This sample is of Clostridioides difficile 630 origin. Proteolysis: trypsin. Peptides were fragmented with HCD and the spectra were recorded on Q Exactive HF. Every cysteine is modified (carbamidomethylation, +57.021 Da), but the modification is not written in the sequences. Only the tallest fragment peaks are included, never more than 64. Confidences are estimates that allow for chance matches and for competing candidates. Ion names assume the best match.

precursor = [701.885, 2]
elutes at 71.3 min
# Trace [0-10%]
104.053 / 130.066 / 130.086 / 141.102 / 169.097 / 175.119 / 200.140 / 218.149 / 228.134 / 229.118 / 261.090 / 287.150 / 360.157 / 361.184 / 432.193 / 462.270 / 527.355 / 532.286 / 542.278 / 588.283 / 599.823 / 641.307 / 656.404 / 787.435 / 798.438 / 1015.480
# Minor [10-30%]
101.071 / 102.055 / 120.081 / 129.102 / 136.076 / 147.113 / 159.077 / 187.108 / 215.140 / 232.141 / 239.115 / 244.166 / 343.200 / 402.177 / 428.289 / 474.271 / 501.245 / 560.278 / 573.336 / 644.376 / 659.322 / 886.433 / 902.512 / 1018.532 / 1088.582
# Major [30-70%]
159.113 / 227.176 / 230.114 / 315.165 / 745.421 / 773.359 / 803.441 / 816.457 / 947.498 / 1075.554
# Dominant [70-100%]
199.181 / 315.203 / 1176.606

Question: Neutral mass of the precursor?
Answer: First m/z − 1.00728, then × 2: 1401.755 Da.

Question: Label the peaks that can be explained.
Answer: y1 at 175.119; y2 at 232.141; y3 at 361.184; y4 at 474.271; y5 at 573.336; y6 at 644.376; y7 at 745.421; y8 at 816.457; y9 at 947.498; y10 at 1018.532; y11 at 1075.554; y12 at 1176.606; b2 at 227.176; a2 at 199.181; internal TG at 159.077; internal IT at 215.140; internal TGA at 230.114; internal ITGA at 343.200; Imm-E at 102.055; Imm-M at 104.053

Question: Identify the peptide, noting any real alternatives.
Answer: LITGAMATAVIEGR (prob. 90%)
Probable second peptide in the scan: THYVSANLEEATMEVLPAK/3 at m/z 701.69, with y1 at 147.113; y2 at 218.149; b2 at 239.115; y3 at 315.203; b3 at 402.177; y4 at 428.289; b4 at 501.245; y5 at 527.355; b7 at 773.359; y7 at 787.435; b9 at 1015.480